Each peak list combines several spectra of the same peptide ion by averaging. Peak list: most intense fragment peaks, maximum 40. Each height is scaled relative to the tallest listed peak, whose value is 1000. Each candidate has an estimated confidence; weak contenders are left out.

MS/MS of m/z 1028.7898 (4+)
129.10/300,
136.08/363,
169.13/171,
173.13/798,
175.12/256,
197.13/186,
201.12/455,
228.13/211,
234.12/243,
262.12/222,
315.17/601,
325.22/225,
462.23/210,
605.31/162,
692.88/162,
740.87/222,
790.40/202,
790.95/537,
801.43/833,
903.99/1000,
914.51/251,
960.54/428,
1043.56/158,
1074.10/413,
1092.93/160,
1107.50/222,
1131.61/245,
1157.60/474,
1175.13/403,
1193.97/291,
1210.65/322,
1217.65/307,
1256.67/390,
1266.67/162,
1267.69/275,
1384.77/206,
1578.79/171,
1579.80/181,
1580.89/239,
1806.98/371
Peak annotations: 136.08 [Y immonium], 169.13 [PV-CO internal], 173.13 [a2+], 175.12 [y1+], 197.13 [PV internal], 201.12 [b2+], 228.13 [LN internal], 234.12 [NF-CO internal], 262.12 [NF internal], 315.17 [b3+], 325.22 [PVK internal], 462.23 [b4+], 605.31 [y5+], 692.88 [y12++], 790.40 [b14++], 790.95 [y14++], 801.43 [y7+], 903.99 [y16++], 914.51 [y8+], 960.54 [y17++], 1043.56 [y9+], 1074.10 [y20++], 1092.93 [y30+++], 1131.61 [y21++], 1157.60 [y10+], 1175.13 [y22++], 1193.97 [y33+++], 1210.65 [y23++], 1217.65 [y34+++], 1256.67 [y11+], 1384.77 [y12+], 1580.89 [y14+], 1806.98 [y16+]
Top hit: SLNFATSDN(+0.98)RPLYVIASDGGLLPEPVKVNELPVLMGER
Match confidence: 98%
Modifications: deamidation on N9; Calculated monoisotopic mass: 4111.1300 Da; Bonds covered: 21 of 37; Order not fixed by the main ion series: S1-L2, T6-D8, N9-V14, G19-L21, P23-E24, P25-V26, P32-V33, L34-E37

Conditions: The sample is from Escherichia coli. Which fragmentation method? HCD.